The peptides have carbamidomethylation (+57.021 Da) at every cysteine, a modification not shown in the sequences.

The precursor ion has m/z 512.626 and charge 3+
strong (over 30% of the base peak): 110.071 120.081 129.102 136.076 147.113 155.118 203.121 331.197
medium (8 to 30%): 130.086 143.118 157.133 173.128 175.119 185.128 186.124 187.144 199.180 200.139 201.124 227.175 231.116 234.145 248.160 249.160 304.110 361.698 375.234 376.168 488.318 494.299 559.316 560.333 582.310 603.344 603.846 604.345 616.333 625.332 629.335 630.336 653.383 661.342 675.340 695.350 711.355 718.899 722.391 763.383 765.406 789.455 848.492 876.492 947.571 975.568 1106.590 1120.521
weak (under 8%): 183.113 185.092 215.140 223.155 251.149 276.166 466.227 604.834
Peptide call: VMVSPPRVEPIPSK - 99%
Molecular formula: C69H118N18O19S | Share of listed intensity explained: 35% | Neutral mass: 1534.856 Da | Order not shown by the fragments: P5-I11
Peak annotations: 129.102 y1-18; 130.086 y1-17; 147.113 y1; 203.121 a2; 231.116 b2; 234.145 y2; 331.197 y3; 560.333 y10(2+); 603.344 b11(2+); 603.846 y11(2+); 604.345 y11(2+) 13C; 653.383 y12(2+); 718.899 y13(2+)

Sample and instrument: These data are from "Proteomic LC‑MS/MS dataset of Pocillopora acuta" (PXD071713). Organism of origin: Pocillopora acuta. The sample: material: whole larvae (pool of 10); time: stage 4 settler. Digest: trypsin. The spectra come from Q Exactive HF, and fragmentation was by HCD.